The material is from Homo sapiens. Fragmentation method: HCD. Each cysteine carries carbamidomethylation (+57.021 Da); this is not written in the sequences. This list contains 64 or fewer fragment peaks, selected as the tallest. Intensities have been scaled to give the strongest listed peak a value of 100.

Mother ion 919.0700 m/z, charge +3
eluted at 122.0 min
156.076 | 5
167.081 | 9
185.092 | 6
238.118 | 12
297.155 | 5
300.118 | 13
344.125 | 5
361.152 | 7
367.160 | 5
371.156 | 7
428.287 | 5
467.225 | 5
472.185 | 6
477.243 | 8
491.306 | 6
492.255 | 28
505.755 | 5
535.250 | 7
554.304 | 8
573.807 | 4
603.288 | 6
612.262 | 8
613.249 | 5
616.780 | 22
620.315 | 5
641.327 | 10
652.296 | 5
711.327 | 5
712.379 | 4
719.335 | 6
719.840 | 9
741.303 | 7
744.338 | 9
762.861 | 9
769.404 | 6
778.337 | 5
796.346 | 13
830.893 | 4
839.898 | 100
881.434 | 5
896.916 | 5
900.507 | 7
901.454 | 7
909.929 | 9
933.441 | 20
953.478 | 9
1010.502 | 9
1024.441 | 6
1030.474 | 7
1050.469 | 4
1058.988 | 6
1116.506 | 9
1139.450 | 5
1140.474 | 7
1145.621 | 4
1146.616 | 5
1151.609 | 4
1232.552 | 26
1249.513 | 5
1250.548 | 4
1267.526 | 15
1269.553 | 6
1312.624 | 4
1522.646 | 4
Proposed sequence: SPGEGPSPSPMDQPSAPSDPTDQPPAAH at M+1 (high, 90%)
Molecular formula: C115H172N32O45S; Protein: Extended synaptotagmin-1 (ESYT1, Q9BSJ8); Precursor neutral mass: 2754.188 Da (M+1 peak); Order taken from the database: S1-P2, G3-E4, G5-S7, P8-S9, P10-M11, D12-Q13, P14-S15, P17-D19, P20-D22, P24-A27
Annotated peaks:
ion	m/z
y1	156.076
y5	492.255
y6	620.315
y9	933.441
y9^2	467.225
y12	1232.552
y12^2	616.780
y13^2	652.296
y15^2	744.338
b2	185.092
b4	371.156
b7	612.262
b9	796.346
b11	1024.441
b13	1267.526
b16	1522.646
y6-NH3	603.288
b2-H2O	167.081
b9-H2O	778.337
b13-H2O	1249.513
int(PSD)	300.118
int(PMD)	344.125
int(PMDQ)	472.185
int(PSDPTD)	613.249